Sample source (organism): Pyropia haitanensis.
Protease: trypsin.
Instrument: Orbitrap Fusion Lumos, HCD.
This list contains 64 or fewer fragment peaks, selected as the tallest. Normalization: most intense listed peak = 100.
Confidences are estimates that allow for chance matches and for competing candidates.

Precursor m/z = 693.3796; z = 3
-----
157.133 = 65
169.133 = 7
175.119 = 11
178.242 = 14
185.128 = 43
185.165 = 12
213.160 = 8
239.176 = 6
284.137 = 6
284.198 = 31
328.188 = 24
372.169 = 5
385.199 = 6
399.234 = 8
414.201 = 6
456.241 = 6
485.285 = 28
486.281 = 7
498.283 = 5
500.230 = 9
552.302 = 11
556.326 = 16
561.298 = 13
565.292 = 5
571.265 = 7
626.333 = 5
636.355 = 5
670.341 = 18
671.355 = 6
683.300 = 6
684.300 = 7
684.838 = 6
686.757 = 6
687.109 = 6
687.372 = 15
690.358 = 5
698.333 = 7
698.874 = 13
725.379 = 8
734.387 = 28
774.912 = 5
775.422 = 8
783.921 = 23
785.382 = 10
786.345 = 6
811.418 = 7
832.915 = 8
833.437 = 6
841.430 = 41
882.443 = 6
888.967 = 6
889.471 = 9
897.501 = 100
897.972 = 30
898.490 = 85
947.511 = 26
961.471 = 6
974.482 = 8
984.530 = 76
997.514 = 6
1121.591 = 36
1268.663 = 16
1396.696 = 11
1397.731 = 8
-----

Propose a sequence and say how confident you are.
AIVLDVAGAFHSPLMAPAAAR (prob. 99%)

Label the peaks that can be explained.
* 897.501 = y9
* 984.530 = y10
* 157.133 = a2
* 185.128 = b2
* 841.430 = y17++
* 1121.591 = y11
* 284.198 = b3
* 897.972 = y18++
* 734.387 = y15++
* 485.285 = y5
* 947.511 = y19++
* 328.188 = int VLD
* 783.921 = y16++
* 670.341 = y13++
* 556.326 = y6
* 1268.663 = y12
* 687.372 = y7
* 561.298 = y11++
* 698.874 = y14++
* 185.165 = int IV-CO
* 552.302 = y11-H2O++
* 1396.696 = y14
* 175.119 = y1
* 889.471 = y18-NH3++
* 213.160 = int IV
* 832.915 = y17-NH3++
* 725.379 = y15-H2O++
* 888.967 = y18-H2O++
* 372.169 = int FHS
* 690.358 = y14-NH3++
* 774.912 = y16-H2O++

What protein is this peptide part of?
Uncharacterized protein (I4F81_001388, A0ACC3BLK1, Pyropia yezoensis), residues 493 to 513.

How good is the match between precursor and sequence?
Taking 693.3787 as the calculated m/z, the error equals +1.3 ppm.

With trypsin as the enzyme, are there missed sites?
None present.